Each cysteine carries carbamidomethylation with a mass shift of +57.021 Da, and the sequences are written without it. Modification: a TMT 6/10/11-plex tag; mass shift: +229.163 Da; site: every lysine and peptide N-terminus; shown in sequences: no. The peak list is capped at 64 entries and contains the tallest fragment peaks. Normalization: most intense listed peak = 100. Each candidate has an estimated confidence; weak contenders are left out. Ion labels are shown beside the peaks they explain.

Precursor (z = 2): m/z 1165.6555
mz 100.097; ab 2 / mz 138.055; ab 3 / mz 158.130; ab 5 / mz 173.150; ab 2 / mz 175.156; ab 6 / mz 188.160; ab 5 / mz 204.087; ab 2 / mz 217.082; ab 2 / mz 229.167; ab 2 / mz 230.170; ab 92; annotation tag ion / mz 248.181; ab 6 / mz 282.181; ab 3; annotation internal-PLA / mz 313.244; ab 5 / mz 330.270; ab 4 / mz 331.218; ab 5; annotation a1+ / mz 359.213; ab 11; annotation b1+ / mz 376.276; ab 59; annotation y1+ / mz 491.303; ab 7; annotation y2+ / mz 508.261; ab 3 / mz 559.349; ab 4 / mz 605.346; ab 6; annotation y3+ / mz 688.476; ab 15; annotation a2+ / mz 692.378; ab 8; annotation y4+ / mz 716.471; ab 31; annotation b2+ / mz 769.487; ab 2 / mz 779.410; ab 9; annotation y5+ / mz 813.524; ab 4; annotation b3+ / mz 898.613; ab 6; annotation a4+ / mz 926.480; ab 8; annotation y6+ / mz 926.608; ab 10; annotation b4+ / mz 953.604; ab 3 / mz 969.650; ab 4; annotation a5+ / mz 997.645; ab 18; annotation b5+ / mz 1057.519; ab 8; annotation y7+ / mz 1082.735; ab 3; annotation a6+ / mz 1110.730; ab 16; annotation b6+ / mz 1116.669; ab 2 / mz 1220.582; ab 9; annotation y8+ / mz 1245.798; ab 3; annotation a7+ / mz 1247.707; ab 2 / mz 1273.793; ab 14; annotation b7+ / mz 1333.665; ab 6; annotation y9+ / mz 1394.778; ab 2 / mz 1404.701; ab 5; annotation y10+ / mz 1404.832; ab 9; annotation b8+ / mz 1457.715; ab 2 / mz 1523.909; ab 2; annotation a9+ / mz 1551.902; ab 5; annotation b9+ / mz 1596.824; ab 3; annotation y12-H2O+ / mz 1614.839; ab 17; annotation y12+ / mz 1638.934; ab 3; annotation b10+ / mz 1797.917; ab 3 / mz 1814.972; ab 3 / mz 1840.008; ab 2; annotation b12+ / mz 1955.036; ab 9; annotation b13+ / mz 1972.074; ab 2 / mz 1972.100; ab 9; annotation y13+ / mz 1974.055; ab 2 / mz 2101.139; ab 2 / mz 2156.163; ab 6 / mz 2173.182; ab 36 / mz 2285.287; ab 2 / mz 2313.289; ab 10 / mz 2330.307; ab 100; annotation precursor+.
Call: EKPLALYMFSSNDK (near certain)
Modified residues: only the fixed ones
Share of listed intensity explained: 80%
Backbone bonds with an ion: 13 of 13
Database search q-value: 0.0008
Observed mass: 2329.296 Da
Residues whose order the peaks leave open: none

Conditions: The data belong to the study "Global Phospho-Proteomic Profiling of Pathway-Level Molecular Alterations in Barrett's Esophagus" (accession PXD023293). Biological source: Homo sapiens. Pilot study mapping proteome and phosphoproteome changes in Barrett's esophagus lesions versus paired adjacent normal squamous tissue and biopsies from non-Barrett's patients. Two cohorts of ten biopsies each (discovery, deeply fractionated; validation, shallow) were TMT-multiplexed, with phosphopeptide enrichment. The peptides result from digestion with trypsin. Mass spectrometer: Q Exactive HF-X. Note that fragments of known charge are reported as if singly charged.